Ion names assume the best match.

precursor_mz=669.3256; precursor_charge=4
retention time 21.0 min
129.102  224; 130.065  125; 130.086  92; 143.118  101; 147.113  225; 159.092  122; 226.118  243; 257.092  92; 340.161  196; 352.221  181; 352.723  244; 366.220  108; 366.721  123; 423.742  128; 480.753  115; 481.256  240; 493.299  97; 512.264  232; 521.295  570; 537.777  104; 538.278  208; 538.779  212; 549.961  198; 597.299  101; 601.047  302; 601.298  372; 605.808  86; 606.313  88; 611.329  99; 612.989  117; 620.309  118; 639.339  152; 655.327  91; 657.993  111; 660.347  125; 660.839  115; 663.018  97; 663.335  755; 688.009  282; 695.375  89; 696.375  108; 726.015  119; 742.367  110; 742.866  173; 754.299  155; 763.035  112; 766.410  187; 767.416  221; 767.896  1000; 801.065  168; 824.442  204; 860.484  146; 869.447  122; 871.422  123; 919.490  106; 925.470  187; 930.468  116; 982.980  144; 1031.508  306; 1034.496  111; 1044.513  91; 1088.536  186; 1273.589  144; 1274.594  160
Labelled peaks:
y5 639.339
y10(2+) 611.329
y13(2+) 767.896
y13(3+) 512.264
y14(2+) 824.442
y14(3+) 549.961
y16(2+) 925.470
y17(2+) 982.980
y18(2+) 1031.508
y18(3+) 688.009
y19(2+) 1088.536
y19(3+) 726.015
y21(3+) 801.065
y21(4+) 601.047
b20(3+) 763.035
internal-PQN 340.161
W immonium 159.092
y21(4+) iso1 601.298
Proposed peptide: WSPQNPDSDIPTDRQNAIHNNVR [90%]
Modified residues: none; Matched intensity: 37%; Source protein: TonB-dependent receptor plug (Celly_2491, F0RI27); Residues: 919-941; Species: Cellulophaga lytica; Measured neutral mass: 2673.273 Da; Cleavage: one end was not made by the enzyme; Stretches of unproven order: W1-S2, P3-Q4, S8-D9, P11-D13, R14-I18, H19-N20, N21-R23

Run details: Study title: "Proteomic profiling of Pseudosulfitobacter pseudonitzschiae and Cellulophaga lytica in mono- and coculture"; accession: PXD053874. Species in the dataset: Cellulophaga lytica and Pseudosulfitobacter pseudonitzschiae. Experimental condition: material: cells from agar colonies; medium: RMAR agar (1.2% agar). Proteolysis: trypsin. The fragmentation method was HCD, and the measurements were made on Orbitrap Exploris 480.